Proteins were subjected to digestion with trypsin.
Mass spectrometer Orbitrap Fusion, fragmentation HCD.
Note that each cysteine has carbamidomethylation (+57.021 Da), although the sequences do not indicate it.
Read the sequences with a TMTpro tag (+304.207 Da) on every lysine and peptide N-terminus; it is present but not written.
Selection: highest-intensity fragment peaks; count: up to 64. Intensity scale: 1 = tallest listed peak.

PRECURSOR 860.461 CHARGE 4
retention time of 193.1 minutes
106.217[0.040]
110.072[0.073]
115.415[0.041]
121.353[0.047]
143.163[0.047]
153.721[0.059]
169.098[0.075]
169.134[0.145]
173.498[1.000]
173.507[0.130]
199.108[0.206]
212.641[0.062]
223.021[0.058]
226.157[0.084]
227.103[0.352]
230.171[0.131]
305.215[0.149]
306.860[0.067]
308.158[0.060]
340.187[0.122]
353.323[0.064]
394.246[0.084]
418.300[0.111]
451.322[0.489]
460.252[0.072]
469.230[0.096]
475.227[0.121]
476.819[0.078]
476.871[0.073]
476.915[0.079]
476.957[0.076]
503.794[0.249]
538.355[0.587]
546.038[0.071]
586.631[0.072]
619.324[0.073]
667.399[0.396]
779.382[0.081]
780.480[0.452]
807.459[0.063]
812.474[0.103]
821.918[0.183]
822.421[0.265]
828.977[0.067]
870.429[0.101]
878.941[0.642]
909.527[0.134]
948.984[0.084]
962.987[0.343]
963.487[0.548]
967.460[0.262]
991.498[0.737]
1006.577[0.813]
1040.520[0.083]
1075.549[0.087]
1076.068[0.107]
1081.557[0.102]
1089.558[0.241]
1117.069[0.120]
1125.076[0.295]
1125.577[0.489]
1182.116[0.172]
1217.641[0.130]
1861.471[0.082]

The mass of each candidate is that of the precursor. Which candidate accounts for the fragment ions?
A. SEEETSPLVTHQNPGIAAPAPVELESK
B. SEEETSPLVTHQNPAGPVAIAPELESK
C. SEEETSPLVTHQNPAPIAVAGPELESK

Answer: B
Matched b and y ion counts: 9 for A, 15 for B and 12 for C.

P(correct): 0.99
Marked peaks: Imm-H = 110.07, internal PA = 169.10, internal PE-CO = 199.11, internal PE = 227.10, cleaved tag = 305.22, internal PEL = 340.19, y1 = 451.32, internal PELE = 469.23, y6++ = 503.79, y2 = 538.36, y3 = 667.40, b4 = 779.38, y4 = 780.48, b12++ = 821.92, b12++ isotope = 822.42, b13-NH3++ = 870.43, b13++ = 878.94, y5 = 909.53, b15++ = 962.99, b15++ isotope = 963.49, b6 = 967.46, b16++ = 991.50, y6 = 1006.58, b18++ = 1089.56, b19++ = 1125.08, b19++ isotope = 1125.58